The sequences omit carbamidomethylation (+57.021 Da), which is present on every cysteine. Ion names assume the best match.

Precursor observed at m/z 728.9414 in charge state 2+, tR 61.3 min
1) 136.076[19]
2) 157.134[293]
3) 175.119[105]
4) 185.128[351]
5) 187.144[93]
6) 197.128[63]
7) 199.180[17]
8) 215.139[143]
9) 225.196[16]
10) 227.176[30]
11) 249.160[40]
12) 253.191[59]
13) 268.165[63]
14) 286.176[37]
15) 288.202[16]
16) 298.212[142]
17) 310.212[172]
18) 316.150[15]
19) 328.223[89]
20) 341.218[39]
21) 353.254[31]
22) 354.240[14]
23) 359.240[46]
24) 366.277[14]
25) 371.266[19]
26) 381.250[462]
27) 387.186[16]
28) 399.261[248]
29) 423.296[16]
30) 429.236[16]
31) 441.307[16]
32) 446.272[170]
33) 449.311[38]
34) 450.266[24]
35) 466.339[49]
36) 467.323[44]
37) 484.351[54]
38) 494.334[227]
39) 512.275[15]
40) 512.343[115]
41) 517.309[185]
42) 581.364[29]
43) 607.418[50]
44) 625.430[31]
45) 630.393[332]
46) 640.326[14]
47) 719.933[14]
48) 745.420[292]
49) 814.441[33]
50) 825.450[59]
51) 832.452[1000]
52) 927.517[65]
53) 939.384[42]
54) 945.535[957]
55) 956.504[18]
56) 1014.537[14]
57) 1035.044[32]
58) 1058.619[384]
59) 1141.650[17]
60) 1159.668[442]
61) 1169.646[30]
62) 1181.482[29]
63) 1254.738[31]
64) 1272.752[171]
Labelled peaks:
m/z 175.12: y1 +R
m/z 288.20: y2 +L
m/z 359.24: y3 +A
m/z 446.27: y4 +S
m/z 517.31: y5 +A
m/z 630.39: y6 +I
m/z 745.42: y7 +D
m/z 832.45: y8 +S
m/z 945.54: y9 +L
m/z 1058.62: y10 +L
m/z 1159.67: y11 +T
m/z 1272.75: y12 +L
m/z 185.13: b2 +AI
m/z 298.21: b3 +L
m/z 399.26: b4 +T
m/z 512.34: b5 +L
m/z 625.43: b6 +L
m/z 814.44: y8-H2O
m/z 927.52: y9-H2O
m/z 1141.65: y11-H2O
m/z 1254.74: y12-H2O
m/z 381.25: b4-H2O
m/z 494.33: b5-H2O
m/z 607.42: b6-H2O
m/z 157.13: a2
m/z 371.27: a4
m/z 484.35: a5
m/z 719.93: prec-H2O++
m/z 187.14: internal LT-CO
m/z 197.13: internal LT-H2O
m/z 199.18: internal IL-CO
m/z 215.14: internal LT
m/z 227.18: internal IL
m/z 310.21: internal ILT-H2O
m/z 316.15: internal LSD
m/z 328.22: internal ILT
m/z 387.19: internal SDIA
m/z 429.24: internal LLSD
m/z 441.31: internal ILTL
Candidates, best first:
#1 AILTLLSDIASALR [99%]
Modifications: none; Elemental formula: C65H117N17O20; Calculated mass: 1455.8661 Da; Precursor error: +1.5 ppm; Intensity explained: 90%; Protein: Inhibitor of nuclear factor kappa-B kinase subunit beta (IKBKB, O14920); Residues: 121-134; Neutral mass: 1455.868 Da

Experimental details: Organism of origin: Homo sapiens. Fragmentation mode: HCD.